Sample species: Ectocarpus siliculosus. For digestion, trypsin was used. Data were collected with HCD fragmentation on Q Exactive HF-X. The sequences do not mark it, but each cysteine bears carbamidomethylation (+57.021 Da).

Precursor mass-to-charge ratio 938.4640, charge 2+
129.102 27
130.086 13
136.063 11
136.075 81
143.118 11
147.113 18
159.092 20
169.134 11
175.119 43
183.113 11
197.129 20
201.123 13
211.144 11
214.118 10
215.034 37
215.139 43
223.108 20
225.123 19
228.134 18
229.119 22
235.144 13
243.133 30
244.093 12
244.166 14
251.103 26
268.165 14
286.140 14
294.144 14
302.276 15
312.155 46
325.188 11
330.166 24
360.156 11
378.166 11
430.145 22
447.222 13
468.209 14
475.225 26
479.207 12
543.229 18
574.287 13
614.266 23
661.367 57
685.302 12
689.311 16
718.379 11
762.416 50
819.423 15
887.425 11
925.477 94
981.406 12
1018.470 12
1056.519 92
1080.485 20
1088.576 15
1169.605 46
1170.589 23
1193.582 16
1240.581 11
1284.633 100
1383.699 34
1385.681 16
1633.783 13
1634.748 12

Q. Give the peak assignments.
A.
* 175.119 = y1
* 661.367 = y5
* 762.416 = y6
* 925.477 = y7
* 1056.519 = y8
* 1169.605 = y9
* 1284.633 = y10
* 1383.699 = y11
* 1633.783 = y13
* 243.133 = b2
* 330.166 = b3
* 225.123 = b2-H2O
* 312.155 = b3-H2O
* 574.287 = b5-H2O
* 689.311 = b6-H2O
* 215.139 = a2
* 183.113 = internal LS-H2O
* 201.123 = internal LS
* 223.108 = internal SY-CO
* 229.119 = internal DL
* 251.103 = internal SY
* 360.156 = internal DLM
* 378.166 = internal YVD
* 136.075 = immonium Y

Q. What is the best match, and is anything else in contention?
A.
  ELSYVDLMYTPFLER | high

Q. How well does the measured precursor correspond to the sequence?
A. Referenced to the computed m/z of 938.4635, the error is +0.5 ppm.

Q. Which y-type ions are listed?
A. y1, y5, y6, y7, y8, y9, y10, y11 and y13.